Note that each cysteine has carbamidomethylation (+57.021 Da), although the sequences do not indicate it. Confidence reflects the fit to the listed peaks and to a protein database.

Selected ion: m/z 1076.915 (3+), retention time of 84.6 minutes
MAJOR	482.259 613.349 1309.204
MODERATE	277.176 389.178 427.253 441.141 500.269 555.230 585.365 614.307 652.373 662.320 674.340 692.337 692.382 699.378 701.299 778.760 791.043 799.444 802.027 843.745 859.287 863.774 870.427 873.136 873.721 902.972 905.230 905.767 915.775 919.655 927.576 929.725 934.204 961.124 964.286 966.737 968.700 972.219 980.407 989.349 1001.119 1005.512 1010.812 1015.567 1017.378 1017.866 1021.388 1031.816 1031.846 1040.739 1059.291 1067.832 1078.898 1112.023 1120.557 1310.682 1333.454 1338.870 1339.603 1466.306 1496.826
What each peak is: b5-18 = 482.259, b6 = 613.349, b5 = 500.269, a6 = 585.365
Peptide candidates:
#1 GELSIIPYEITLLSPCLHMLPHLHFGLK, 0.60
#2 anything else, 0.40

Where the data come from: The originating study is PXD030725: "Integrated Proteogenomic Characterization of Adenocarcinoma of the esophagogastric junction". Sampled organism(s): Homo sapiens. The proteins underwent trypsin digestion. Source instrument: autoflex.